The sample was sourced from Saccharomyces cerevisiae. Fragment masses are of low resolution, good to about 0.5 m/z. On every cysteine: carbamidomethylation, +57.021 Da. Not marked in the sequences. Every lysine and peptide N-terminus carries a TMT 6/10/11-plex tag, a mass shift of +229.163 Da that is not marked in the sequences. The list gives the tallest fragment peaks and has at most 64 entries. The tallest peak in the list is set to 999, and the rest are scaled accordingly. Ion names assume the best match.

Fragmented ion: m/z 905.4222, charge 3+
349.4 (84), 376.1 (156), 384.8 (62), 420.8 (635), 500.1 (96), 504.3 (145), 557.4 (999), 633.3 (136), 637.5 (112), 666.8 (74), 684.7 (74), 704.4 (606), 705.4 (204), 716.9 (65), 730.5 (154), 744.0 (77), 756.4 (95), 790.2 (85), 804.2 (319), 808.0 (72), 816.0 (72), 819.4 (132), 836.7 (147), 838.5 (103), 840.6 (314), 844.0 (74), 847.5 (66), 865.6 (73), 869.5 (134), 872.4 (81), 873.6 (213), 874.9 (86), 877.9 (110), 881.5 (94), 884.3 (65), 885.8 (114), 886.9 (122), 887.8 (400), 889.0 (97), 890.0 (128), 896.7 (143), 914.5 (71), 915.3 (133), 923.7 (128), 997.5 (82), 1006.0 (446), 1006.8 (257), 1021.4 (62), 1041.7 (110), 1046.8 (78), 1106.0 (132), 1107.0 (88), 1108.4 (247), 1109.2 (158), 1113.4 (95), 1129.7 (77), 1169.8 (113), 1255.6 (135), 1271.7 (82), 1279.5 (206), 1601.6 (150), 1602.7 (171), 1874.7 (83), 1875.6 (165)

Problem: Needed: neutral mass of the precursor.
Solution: The calculation (m/z − 1.00728) × 3 returns 2713.245 Da.

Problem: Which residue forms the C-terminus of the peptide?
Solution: K, lysine.

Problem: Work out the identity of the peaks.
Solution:
y1	376.1
b5++	420.8
b2 or b7++	500.1
y2	504.3
b8++	557.4
y3	633.3
b9++	637.5
y4	704.4
y4 isotope	705.4
b10++	730.5
b11++	804.2
y5	819.4
b12-H2O++	838.5
b5	840.6
b12++	847.5
y13++	887.8
b15++	1006.0
y7	1021.4
b16++	1041.7
b17++	1106.0
y8 or y17++	1108.4
b8	1113.4
b18++	1169.8
y9	1255.6
y11	1601.6
y11 isotope	1602.7
y14	1874.7

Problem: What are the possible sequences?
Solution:
#1 RNPQDTGDCWFSDSDAEQK (firm)